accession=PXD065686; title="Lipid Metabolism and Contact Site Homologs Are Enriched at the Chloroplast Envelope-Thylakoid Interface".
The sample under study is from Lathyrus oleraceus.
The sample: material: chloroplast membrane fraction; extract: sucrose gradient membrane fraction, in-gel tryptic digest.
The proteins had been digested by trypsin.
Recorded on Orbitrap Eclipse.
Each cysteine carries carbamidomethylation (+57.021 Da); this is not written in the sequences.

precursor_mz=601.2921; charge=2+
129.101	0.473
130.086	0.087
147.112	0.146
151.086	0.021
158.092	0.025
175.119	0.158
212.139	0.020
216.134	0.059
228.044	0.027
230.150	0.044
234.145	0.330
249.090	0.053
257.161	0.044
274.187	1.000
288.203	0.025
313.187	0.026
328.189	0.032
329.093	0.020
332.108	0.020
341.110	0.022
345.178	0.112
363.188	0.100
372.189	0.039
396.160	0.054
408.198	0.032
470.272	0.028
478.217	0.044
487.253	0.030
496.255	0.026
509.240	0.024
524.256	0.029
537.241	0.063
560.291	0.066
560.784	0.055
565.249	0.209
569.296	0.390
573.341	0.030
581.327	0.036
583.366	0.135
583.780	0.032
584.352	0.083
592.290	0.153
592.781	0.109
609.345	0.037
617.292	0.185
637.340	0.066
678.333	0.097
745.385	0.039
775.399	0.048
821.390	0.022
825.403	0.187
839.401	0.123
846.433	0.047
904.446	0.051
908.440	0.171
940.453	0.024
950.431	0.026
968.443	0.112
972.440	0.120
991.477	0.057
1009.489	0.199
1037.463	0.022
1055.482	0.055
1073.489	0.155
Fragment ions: {"y1-H2O": 129.101, "p-CH4SO^2": 569.296, "y2": 234.145, "y5": 565.249, "y9-CH4SO": 1009.489, "y7": 825.403, "y8-CH4SO": 908.440, "y9": 1073.489, "p-H2O^2": 592.290, "y1": 147.112, "b7": 839.401, "y8": 972.440, "b8": 968.443, "y3-H2O": 345.178, "p-NH3^2": 592.781, "y3": 363.188, "y6": 678.333, "y1-NH3": 130.086, "b5": 637.340, "y9^2": 537.241, "y2-H2O": 216.134, "b9-CH4SO": 991.477, "b9": 1055.482, "int(TM[Oxidation]F)": 396.160, "b8-CH4SO": 904.446, "b7-CH4SO": 775.399, "y4": 478.217, "b2": 230.150, "a5": 609.345, "int(M[Oxidation]FI)": 408.198, "b5-CH4SO": 573.341, "b4": 524.256, "b8-H2O": 950.431, "b3-CH4SO": 313.187, "a8": 940.453, "b9-H2O": 1037.463, "b7-H2O": 821.390, "int(SDE)": 332.108, "b2-H2O": 212.139}
Top hit: KTM[Oxidation]FISDESK (99%)
Chemical formula: C51H84N12O19S | Precursor mass error: +0.0 ppm | Bond coverage: 9 of 9 | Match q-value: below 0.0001 | Observed mass: 1200.570 Da | Stretches of unproven order: none